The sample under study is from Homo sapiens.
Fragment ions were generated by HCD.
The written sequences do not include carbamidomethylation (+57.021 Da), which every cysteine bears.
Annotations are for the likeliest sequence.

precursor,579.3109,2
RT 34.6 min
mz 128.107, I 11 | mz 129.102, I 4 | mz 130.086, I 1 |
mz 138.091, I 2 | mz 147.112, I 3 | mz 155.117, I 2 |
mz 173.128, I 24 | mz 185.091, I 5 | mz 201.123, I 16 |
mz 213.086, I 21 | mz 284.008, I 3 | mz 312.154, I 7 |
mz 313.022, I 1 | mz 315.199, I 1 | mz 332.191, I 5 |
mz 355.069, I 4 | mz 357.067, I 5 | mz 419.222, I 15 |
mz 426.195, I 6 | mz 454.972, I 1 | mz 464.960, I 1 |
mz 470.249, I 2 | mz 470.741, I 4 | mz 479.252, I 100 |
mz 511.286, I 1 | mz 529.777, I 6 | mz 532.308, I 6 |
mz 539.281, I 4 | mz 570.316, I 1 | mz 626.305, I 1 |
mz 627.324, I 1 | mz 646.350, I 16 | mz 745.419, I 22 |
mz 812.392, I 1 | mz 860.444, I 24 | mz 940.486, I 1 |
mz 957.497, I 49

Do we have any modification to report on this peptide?
Nope.

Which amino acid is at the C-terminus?
The residue is lysine (K).

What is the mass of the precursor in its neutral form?
A neutral mass of 1156.607 Da follows from (m/z − 1.00728) × 2.

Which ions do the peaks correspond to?
147.112 -> y(1) +K; 332.191 -> y(3) +GQ; 419.222 -> y(4) +S; 532.308 -> y(5) +I; 646.350 -> y(6) +N; 745.419 -> y(7) +V; 860.444 -> y(8) +D; 957.497 -> y(9) +P; 479.252 -> y(9)^2; 529.777 -> y(10)^2 +T; 201.123 -> b(2) +VT; 129.102 -> y(1)-H2O; 130.086 -> y(1)-NH3; 470.249 -> y(9)-H2O^2; 470.741 -> y(9)-NH3^2; 173.128 -> a(2); 185.091 -> internal PD-CO; 213.086 -> internal PD; 312.154 -> internal PDV; 426.195 -> internal PDVN; 539.281 -> internal PDVNI

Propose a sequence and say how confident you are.
VTPDVNISGQK - 0.99

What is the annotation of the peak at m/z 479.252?
The ion observed at m/z 479.252 is y(9)^2. It represents the last 9 residues (PDVNISGQK), charge 2+.

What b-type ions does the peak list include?
b2.

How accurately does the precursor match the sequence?
Since the calculated m/z is 579.3117, the error works out to -1.3 ppm.

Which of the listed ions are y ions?
y1, y3, y4, y5, y6, y7, y8, y9 and y10.